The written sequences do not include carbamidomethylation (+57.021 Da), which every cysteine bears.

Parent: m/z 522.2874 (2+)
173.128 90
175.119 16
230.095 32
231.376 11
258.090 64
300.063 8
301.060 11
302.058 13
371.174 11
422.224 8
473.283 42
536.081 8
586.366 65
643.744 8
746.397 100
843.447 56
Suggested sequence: SLPCILNAR
Estimated confidence: very high
Mods: only the fixed ones
Monoisotopic mass: 1042.5593 Da
Error: +0.9 ppm
Explained intensity: 89%
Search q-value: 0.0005
From protein: L-lactate dehydrogenase B chain (LDHB, P07195)
Position in protein: 291-299
Protein's organism: Homo sapiens
Peak assignments:
  746.397 y6
  173.128 a2
  586.366 y5
  258.090 internal-PC
  843.447 y7
  473.283 y4
  230.095 internal-PC-CO
  175.119 y1
  371.174 internal-LPC
  422.224 y7++

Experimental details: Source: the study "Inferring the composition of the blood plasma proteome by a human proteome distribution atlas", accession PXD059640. The sample comes from Homo sapiens. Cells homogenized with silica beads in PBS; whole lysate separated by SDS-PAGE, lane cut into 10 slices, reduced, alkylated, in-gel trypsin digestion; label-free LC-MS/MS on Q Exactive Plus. Enzymatic digestion was performed using trypsin. Spectra were acquired by HCD fragmentation.